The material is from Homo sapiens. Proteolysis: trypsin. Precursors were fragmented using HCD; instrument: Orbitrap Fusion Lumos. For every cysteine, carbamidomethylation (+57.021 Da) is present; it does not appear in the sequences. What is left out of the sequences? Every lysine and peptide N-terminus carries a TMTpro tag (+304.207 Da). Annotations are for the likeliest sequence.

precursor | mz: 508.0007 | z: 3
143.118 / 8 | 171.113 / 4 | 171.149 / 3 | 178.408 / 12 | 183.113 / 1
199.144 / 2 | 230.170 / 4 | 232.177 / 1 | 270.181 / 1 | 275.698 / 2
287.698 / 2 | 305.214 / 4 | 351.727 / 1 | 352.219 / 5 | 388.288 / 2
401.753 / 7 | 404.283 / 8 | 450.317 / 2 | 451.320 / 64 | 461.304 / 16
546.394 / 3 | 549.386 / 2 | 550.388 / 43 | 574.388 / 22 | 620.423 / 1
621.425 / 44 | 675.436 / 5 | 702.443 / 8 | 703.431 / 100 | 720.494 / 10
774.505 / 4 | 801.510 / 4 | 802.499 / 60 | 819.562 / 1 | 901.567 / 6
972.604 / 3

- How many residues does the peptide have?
  The peptide is 9 residues long.

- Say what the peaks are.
  - 451.320: y1
- 550.388: y2
- 275.698: y2^2
- 621.425: y3
- 720.494: y4
- 819.562: y5
- 404.283: b1
- 461.304: b2
- 574.388: b3
- 703.431: b4
- 802.499: b5
- 901.567: b6
- 972.604: b7
- 546.394: a3
- 675.436: a4
- 774.505: a5
- 143.118: internal GL-CO
- 171.113: internal GL
- 171.149: internal VV-CO
- 199.144: internal VV
- 270.181: internal VVA
- 305.214: whole tag

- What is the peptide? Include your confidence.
  VGLQ(+0.98)VVAVK (99%)

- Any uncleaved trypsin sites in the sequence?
  No.

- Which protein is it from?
  60 kDa heat shock protein, mitochondrial (HSPD1, P10809), residues 293 to 301.